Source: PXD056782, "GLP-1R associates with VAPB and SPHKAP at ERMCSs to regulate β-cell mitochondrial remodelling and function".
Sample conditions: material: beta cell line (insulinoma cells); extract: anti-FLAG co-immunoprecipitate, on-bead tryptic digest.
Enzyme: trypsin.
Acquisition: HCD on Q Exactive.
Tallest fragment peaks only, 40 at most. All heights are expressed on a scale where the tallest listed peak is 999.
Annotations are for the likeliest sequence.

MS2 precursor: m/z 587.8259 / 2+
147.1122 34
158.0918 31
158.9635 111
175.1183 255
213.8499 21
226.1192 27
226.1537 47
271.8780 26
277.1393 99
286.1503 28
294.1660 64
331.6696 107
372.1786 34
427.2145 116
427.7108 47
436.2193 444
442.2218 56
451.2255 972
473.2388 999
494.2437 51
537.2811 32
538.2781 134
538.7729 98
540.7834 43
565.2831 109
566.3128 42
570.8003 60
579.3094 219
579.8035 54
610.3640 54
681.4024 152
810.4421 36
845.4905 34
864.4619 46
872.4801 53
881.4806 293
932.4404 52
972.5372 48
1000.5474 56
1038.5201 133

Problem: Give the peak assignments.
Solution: 158.0918 -> y1-NH3, 175.1183 -> y1, 277.1393 -> b2-NH3, 286.1503 -> y2-NH3, 294.1660 -> b2, 331.6696 -> b6 2+, 494.2437 -> b4, 565.2831 -> b5, 579.3094 -> precursor-NH3 2+, 610.3640 -> y5, 681.4024 -> y6, 810.4421 -> y7, 864.4619 -> y8-NH3, 872.4801 -> b8, 881.4806 -> y8

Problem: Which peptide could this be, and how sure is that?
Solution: HRAEAPPLQR (confidence 99%)

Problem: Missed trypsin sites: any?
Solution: 1 altogether: after R2.

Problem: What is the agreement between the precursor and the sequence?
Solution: Theoretical m/z 587.8256; mass error +0.5 ppm.